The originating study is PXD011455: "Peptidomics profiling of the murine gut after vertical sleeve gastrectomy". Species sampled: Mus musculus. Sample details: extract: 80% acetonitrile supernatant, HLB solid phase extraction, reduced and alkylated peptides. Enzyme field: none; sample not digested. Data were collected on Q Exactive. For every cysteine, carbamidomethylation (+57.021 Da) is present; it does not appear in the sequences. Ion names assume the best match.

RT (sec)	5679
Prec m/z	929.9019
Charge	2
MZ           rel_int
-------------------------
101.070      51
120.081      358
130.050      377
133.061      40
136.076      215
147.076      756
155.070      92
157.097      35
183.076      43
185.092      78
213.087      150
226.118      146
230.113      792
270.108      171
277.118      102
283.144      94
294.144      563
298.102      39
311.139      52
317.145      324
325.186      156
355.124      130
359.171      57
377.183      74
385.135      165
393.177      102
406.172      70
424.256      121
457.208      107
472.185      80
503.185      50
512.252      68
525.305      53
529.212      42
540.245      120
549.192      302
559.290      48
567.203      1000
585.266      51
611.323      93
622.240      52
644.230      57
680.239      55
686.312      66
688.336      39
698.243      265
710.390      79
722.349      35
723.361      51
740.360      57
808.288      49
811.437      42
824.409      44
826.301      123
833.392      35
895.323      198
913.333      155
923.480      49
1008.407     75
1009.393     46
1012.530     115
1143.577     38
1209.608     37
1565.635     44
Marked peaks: 147.076 [y1] | 294.144 [y2] | 457.208 [y3] | 585.266 [y4] | 686.312 [y5] | 183.076 [b2] | 298.102 [b3] | 355.124 [b4] | 567.203 [b6] | 698.243 [b7] | 826.301 [b8] | 913.333 [b9] | 130.050 [y1-NH3] | 277.118 [y2-NH3] | 549.192 [b6-H2O] | 680.239 [b7-H2O] | 808.288 [b8-H2O] | 895.323 [b9-H2O] | 1008.407 [b10-H2O] | 1009.393 [b10-NH3] | 270.108 [a3] | 185.092 [internal-PD-CO] | 213.087 [internal-PD] | 230.113 [internal-TQ] | 283.144 [internal-YF-CO] | 311.139 [internal-YF] | 359.171 [internal-FTQ-H2O] | 377.183 [internal-FTQ] | 385.135 [internal-DGPD] | 393.177 [internal-TQY] | 472.185 [internal-PDMQ] | 540.245 [internal-FTQY] | 101.070 [imm(Q)] | 120.081 [imm(F)] | 136.076 [imm(Y)]
Interpretation: [-17.0265]-QADGPDMQSLFTQYFQ, probability 0.99
Mods: cyclisation to pyroglutamate on the N-terminus | Formula: C83H115N19O28S | Explained intensity: 77% | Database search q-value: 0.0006 | From protein: Apolipoprotein A-II (Apoa2, P09813) | Residues: 24-39 | Protein's organism: Mus musculus | Precursor neutral mass: 1857.789 Da